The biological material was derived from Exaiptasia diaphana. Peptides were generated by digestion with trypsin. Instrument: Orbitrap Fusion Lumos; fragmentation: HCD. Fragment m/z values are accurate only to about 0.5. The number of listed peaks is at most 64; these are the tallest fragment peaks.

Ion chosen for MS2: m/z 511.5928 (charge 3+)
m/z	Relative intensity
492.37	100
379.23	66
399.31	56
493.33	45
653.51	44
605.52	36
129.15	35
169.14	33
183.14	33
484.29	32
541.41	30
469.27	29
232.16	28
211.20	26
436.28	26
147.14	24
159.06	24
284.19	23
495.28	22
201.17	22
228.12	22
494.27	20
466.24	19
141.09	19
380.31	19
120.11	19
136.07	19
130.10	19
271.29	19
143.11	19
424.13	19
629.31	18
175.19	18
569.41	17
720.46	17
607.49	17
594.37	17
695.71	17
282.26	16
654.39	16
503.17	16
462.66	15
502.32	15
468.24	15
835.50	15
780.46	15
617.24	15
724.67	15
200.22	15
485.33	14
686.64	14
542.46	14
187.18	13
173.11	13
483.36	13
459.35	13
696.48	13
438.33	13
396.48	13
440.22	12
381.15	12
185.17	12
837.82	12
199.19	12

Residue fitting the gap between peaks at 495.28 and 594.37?
Subtraction gives 99.09, which matches the residue mass of valine (V) (99.07).

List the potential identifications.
{"LNPAYGHWVGSFGK": 0.99}

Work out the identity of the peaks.
379.23 b4-NH3; 653.51 y12²⁺; 129.15 y1-H2O; 147.14 y1; 159.06 immonium W; 495.28 y5; 228.12 b2; 380.31 b4-NH3 M+1; 120.11 immonium F; 136.07 immonium Y; 569.41 y10²⁺; 594.37 y6; 780.46 y7; 200.22 a2; 459.35 y8²⁺; 438.33 y4

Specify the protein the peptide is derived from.
Neurexin-4 (A0A913WRN9), residues 541 to 554.

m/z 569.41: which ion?
The identity of the m/z 569.41 peak is y10²⁺: the last 10 residues (YGHWVGSFGK), charge 2+.

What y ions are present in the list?
y1, y4, y5, y6, y7, y8, y10 and y12.

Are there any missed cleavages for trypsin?
None.